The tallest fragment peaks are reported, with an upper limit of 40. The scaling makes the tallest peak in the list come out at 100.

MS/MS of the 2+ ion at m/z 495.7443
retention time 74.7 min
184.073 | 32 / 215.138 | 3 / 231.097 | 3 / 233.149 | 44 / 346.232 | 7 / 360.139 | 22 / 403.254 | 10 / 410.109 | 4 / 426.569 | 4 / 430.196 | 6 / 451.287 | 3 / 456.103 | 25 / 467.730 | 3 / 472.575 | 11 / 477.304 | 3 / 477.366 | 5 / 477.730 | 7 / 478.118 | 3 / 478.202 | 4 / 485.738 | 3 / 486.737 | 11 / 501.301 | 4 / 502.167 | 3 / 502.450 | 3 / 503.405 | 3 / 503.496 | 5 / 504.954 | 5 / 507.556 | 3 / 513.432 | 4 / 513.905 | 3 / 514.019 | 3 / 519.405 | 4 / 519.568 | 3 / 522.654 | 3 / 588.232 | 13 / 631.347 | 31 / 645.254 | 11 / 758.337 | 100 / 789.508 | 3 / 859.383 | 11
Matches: {"TEEPMGITL": "high, 99%"}
Modified residues: none | Precursor mass error: +0.1 ppm | Intensity explained: 62% | Bonds covered: 6 of 8 | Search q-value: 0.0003 | Organism: Homo sapiens | Measured neutral mass: 989.474 Da | Order taken from the database: T1-E2, P4-M5
Fragment ions: 233.15: y2 +TL, 346.23: y3 +I, 403.25: y4 +G, 631.35: y6 +PM, 231.10: b2 +TE, 360.14: b3 +E, 588.23: b5 +PM, 645.25: b6 +G, 758.34: b7 +I, 859.38: b8 +T, 215.14: y2-18, 486.74: precursor-18(2+)

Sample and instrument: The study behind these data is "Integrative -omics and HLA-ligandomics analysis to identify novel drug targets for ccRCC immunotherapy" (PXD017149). Sample source (organism): Homo sapiens. Sample details: material: tumor tissue; clinical group: clear cell renal cell carcinoma; extract: HLA class I peptides (W6/32 immunoprecipitation). Prep note: protease digestion skipped. Fragment spectra were generated by CID and measured on LTQ Orbitrap.